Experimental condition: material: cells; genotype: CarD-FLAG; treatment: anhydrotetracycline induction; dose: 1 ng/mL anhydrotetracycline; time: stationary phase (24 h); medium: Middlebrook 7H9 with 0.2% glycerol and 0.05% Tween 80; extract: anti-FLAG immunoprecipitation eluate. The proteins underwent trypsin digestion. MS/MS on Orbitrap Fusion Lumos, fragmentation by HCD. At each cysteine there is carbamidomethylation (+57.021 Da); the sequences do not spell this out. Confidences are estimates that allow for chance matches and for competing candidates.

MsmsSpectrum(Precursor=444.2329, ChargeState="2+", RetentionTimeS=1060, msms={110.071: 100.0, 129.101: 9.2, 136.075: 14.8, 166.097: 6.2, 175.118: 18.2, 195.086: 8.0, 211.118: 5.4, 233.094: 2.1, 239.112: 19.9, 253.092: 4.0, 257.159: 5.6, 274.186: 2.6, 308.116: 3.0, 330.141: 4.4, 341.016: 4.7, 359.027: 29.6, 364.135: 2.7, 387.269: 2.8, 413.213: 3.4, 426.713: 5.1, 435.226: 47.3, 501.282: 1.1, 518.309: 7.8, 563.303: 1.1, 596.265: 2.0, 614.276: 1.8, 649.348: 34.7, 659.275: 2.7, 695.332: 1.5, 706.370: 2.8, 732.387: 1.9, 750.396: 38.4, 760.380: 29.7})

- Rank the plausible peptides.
  HTMMLVR
Assignment confidence: almost certain, 99%

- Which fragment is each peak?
  110.071 Imm-H | 175.118 y1 | 211.118 a2 | 233.094 internal TM | 239.112 b2 | 257.159 y2-NH3 | 274.186 y2 | 364.135 internal TMM | 387.269 y3 | 435.226 prec-H2O^2 | 501.282 y4-NH3 | 518.309 y4 | 596.265 b5-H2O | 614.276 b5 | 649.348 y5 | 695.332 b6-H2O | 732.387 y6-H2O | 750.396 y6

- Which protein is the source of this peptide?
  Glycerol-3-phosphate dehydrogenase (MSMEG_6761, A0R730), residues 177 to 183 (not unique: other genes encoding it, 1).

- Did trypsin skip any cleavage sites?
  No missed cleavages.